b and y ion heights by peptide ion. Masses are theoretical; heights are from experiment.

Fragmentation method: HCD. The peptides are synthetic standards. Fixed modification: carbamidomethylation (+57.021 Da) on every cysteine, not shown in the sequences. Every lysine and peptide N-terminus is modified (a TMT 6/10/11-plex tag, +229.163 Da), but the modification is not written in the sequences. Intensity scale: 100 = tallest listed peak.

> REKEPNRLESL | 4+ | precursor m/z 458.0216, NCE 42
#1 132.102 ... 59 [y1]
#2 193.639 ... 21 [b1++]
#3 219.134 ... 34 [y2]
#4 258.161 ... 11 [b2++]
#5 291.529 ... 11 [b3+++]
#6 334.543 ... 100 [b4+++]
#7 366.894 ... 9 [b5+++]
#8 404.908 ... 35 [b6+++]
#9 436.790 ... 8 [b3++]
#10 456.942 ... 13 [b7+++]
#11 501.311 ... 20 [b4++]
#12 515.314 ... 23 [b2]
#13 537.651 ... 13 [b9+++]
#14 606.859 ... 44 [b6++]
#15 731.405 ... 12 [y6]
#16 828.457 ... 55 [y7]

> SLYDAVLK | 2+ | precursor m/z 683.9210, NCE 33
#1 317.202 ... 31 [b1]
#2 376.276 ... 100 [y1]
#3 430.286 ... 28 [b2]
#4 489.360 ... 52 [y2]
#5 588.428 ... 12 [y3]
#6 593.350 ... 18 [b3]
#7 659.465 ... 68 [y4]
#8 708.377 ... 68 [b4]
#9 774.492 ... 17 [y5]
#10 779.414 ... 23 [b5]
#11 878.482 ... 46 [b6]
#12 937.556 ... 19 [y6]
#13 991.566 ... 31 [b7]
#14 1050.640 ... 11 [y7]

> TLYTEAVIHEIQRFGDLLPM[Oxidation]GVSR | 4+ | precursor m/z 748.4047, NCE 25
#1 331.668 ... 30 [y6++]
#2 624.325 ... 36 [y16+++]
#3 629.356 ... 28 [b9++]
#4 644.358 ... 6 [b14+++]
#5 662.019 ... 28 [y17+++]
#6 662.329 ... 80 [y6]
#7 693.877 ... 28 [b10++]
#8 695.042 ... 8 [y18+++]
#9 701.707 ... 46 [b16+++]
#10 708.413 ... 4 [b4]
#11 718.721 ... 16 [y19+++]
#12 739.402 ... 36 [b17+++]
#13 746.390 ... 8 [y13++]
#14 750.419 ... 10 [b11++]
#15 775.413 ... 8 [y7]
#16 777.097 ... 100 [b18+++]
#17 802.932 ... 20 [y14++]
#18 837.456 ... 16 [b5]
#19 858.459 ... 6 [b20+++]
#20 867.454 ... 56 [y15++]
#21 888.497 ... 14 [y8]
#22 908.493 ... 24 [b6]
#23 935.983 ... 74 [y16++]
#24 992.525 ... 28 [y17++]
#25 1007.561 ... 34 [b7]
#26 1108.599 ... 10 [b17++]
#27 1120.645 ... 20 [b8]
#28 1165.141 ... 18 [b18++]

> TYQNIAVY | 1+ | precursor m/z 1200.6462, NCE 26
#1 331.218 ... 5 [b1]
#2 494.281 ... 9 [b2]
#3 622.340 ... 17 [b3]
#4 736.383 ... 39 [b4]
#5 849.467 ... 69 [b5]
#6 920.504 ... 86 [b6]
#7 1019.572 ... 100 [b7]